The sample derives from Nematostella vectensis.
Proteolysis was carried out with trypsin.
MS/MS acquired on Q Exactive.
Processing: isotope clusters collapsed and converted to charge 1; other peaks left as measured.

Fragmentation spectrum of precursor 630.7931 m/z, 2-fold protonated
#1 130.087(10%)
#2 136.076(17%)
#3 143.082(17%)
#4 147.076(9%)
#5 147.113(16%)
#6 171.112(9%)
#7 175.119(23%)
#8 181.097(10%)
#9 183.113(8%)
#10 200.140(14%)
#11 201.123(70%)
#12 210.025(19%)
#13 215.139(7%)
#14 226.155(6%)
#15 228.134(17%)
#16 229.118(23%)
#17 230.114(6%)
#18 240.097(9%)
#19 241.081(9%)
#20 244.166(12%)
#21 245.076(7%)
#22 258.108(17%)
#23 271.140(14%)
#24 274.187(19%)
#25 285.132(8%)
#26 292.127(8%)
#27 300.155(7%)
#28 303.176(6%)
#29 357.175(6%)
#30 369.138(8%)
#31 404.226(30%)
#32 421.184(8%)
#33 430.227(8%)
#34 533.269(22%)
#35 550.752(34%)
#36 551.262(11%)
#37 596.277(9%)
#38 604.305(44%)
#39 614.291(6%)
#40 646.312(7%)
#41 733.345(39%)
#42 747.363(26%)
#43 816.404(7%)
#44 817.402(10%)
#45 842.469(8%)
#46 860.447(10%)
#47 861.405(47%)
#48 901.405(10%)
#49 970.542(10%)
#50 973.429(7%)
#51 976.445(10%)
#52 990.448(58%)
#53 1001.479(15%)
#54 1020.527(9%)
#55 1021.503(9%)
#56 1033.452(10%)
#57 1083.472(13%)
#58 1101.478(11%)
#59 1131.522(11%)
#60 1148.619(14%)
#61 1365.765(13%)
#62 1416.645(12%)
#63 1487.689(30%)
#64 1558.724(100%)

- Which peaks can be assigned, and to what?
  175.119 is y1 +R | 303.176 is y2 +Q | 404.226 is y3 +T | 533.269 is y4 +E | 604.305 is y5 +A | 733.345 is y6 +E | 861.405 is y7 +Q | 990.448 is y8 +E | 143.082 is b1 +[Carbamyl]-V | 271.140 is b2 +Q | 973.429 is y8-NH3 | 1101.478 is y9-NH3 | 550.752 is y9-H2O^2+

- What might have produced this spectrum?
  [Carbamyl]-VQEQEAETQR [very likely, 90%]

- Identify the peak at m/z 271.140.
  m/z: 271.140 | Ion: b2 | Description: the first 2 residues (VQ), charge 1+